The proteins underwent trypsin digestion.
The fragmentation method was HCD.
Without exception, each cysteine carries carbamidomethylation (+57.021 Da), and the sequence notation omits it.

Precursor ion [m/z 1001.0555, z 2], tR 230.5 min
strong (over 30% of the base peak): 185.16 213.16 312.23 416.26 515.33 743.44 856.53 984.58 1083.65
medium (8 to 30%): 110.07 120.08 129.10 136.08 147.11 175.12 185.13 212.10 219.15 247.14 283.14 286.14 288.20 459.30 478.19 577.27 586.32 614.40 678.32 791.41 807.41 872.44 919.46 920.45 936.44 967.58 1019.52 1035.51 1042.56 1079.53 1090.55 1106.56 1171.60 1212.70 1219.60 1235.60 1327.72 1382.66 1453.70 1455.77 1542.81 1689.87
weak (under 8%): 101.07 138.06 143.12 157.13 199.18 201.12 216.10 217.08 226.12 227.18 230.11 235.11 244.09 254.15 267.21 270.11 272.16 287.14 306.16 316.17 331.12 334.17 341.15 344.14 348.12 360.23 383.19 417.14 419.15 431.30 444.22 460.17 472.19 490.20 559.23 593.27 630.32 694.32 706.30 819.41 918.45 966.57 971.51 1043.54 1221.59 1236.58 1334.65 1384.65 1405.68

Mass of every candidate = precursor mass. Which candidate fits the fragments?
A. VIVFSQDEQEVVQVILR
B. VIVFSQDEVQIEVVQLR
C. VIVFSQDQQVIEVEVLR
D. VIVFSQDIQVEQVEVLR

Answer: B (VIVFSQDEVQIEVVQLR). Matched fragment ions of the b and y series: 12 for A, 18 for B, 10 for C and 11 for D.

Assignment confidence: 0.99
Explained peaks:
175.12,y1
288.20,y2
416.26,y3
515.33,y4
614.40,y5
743.44,y6
856.53,y7
984.58,y8
1083.65,y9
1212.70,y10
1327.72,y11
1455.77,y12
1542.81,y13
1689.87,y14
213.16,b2
312.23,b3
459.30,b4
918.45,b8
966.57,y8-H2O
185.16,a2
431.30,a4
216.10,internal-SQ
219.15,internal-VF-CO
235.11,internal-FS
244.09,internal-QD
247.14,internal-VF
316.17,internal-VFS-H2O
331.12,internal-SQD
334.17,internal-VFS
344.14,internal-DEV
360.23,internal-IVF
460.17,internal-SQDE
478.19,internal-FSQD
101.07,immonium Q
120.08,immonium F